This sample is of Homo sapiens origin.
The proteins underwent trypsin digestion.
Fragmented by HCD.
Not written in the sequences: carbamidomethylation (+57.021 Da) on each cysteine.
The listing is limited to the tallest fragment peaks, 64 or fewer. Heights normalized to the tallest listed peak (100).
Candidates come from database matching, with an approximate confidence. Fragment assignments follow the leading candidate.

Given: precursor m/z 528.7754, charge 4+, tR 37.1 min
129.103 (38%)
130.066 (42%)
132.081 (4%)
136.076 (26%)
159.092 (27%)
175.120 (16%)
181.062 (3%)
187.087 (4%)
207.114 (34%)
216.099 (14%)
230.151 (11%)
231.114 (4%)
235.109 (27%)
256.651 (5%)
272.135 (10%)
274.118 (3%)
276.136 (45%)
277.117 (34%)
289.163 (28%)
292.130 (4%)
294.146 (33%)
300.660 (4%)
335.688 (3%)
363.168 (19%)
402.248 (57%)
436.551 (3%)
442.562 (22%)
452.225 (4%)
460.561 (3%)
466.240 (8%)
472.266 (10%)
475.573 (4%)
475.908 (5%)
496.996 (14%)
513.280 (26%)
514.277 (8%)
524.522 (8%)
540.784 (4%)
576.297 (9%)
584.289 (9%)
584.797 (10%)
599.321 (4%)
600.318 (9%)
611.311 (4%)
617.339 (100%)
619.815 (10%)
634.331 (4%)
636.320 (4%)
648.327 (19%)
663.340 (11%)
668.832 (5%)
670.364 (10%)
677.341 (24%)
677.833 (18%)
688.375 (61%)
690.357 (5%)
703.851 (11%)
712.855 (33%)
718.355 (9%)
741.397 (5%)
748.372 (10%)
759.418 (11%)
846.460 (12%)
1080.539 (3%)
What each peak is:
175.120 y1 +R
289.163 y2 +N
402.248 y3 +I
617.339 y5 +SQ
688.375 y6 +A
759.418 y7 +A
230.151 b2 +TK
718.355 b6
846.460 b7 +K
1080.539 b9 +YA
540.784 b9^2
584.289 b10^2 +S
677.341 b11^2 +W
712.855 b12^2 +A
475.573 b12^3
748.372 b13^2 +A
272.135 y2-17
513.280 y4-17
599.321 y5-18
600.318 y5-17
300.660 y5-17^2
670.364 y6-18
335.688 y6-18^2
741.397 y7-18
668.832 b11-17^2
703.851 b12-18^2
524.522 parent-17^4
207.114 int(YA-28)
216.099 int(SQ)
235.109 int(YA)
274.118 int(SW)
136.076 immonium Y
159.092 immonium W
475.908 b12^3 M+1
Sequence: TKKDNMKYASWAASQINR
Match probability: 0.98
Modified residues: none | Formula: C91H146N28O28S | Error: +6.8 ppm | Explained intensity: 61% | Source protein: ER membrane protein complex subunit 2 (EMC2, Q15006) | Location: 249-266 | Neutral mass: 2111.072 Da | Order not fixed by the main ion series: T1-K2, K3-M6, Y8-A9, S14-Q15